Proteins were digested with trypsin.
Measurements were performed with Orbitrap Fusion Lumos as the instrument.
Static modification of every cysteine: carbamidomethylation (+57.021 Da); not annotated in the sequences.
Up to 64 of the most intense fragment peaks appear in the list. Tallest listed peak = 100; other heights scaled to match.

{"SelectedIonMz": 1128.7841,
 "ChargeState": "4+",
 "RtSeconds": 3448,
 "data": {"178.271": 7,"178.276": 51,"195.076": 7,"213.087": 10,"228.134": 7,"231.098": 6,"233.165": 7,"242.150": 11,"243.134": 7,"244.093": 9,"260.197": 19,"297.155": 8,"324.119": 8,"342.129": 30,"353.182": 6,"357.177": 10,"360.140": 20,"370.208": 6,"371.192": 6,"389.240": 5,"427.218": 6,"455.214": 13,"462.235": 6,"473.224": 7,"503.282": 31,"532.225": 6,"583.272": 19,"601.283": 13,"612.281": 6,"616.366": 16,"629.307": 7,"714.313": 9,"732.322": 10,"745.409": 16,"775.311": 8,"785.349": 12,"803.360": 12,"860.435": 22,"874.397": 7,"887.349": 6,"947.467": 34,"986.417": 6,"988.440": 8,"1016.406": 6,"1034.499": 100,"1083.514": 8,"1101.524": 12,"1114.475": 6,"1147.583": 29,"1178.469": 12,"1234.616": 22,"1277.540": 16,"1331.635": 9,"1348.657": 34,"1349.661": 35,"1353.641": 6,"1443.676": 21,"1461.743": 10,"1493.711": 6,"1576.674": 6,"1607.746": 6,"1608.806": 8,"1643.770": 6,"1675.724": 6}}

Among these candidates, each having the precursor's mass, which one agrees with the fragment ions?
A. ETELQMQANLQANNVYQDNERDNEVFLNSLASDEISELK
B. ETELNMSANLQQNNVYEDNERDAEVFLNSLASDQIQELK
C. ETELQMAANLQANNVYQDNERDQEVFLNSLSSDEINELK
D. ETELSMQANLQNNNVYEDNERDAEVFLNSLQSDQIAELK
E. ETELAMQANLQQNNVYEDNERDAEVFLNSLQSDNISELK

Candidate C: ETELQMAANLQANNVYQDNERDQEVFLNSLSSDEINELK. b and y ions matched: 7 for A, 5 for B, 22 for C, 5 for D and 9 for E.

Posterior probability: 99%
Interpreted peaks: 1034.499 = y9; 1349.661 = y12+i; 947.467 = y8; 1348.657 = y12; 503.282 = y4; 342.129 = b3-H2O; 1147.583 = y10; 1234.616 = y11; 860.435 = y7; 360.140 = b3; 583.272 = b5-H2O; 260.197 = y2; 616.366 = y5; 745.409 = y6; 455.214 = b4-H2O; 601.283 = b5; 1101.524 = b10; 785.349 = b7-H2O; 803.360 = b7; 242.150 = int LQ; 1461.743 = y13; 213.087 = b2-H2O; 357.177 = int QEV; 732.322 = b6; 1331.635 = y12-NH3; 244.093 = int QD; 714.313 = b6-H2O; 1083.514 = b10-H2O; 1608.806 = y14; 988.440 = b9; 228.134 = int NL; 874.397 = b8; 243.134 = int EL; 473.224 = b4; 353.182 = int ELQ-H2O; 462.235 = int FLNS; 370.208 = int AANL; 231.098 = b2; 371.192 = int ELQ; 389.240 = y3